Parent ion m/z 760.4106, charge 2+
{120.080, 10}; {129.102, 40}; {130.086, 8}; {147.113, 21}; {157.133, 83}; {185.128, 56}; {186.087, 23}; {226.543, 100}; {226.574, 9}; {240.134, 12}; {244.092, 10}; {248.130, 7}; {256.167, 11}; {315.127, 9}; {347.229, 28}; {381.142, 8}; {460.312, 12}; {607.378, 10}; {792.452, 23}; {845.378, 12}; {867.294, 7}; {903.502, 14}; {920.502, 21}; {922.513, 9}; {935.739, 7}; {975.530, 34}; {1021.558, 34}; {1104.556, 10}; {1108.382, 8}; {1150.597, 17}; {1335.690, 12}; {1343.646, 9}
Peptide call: AIANETQANFISIK
Probability: 0.99
Modified residues: none
Precursor error: +1.6 ppm
Bond coverage: 10 of 13
Order taken from the database: A1-I2, A8-N9, S12-I13
Peaks accounted for:
y1 147.11
y3 347.23
y4 460.31
y5 607.38
y7 792.45
y8 920.50
y9 1021.56
y10 1150.60
y12 1335.69
b2 185.13
b3 256.17
y1-H2O 129.10
y1-NH3 130.09
y8-NH3 903.50
a2 157.13
internal AN 186.09
internal NE 244.09
internal ANE 315.13
Imm-F 120.08

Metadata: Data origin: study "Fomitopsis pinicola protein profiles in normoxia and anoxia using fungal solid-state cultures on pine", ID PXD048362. Species of origin: Fomitopsis pinicola. Enzyme used for proteolysis: trypsin. Instrument: Orbitrap Exploris 480.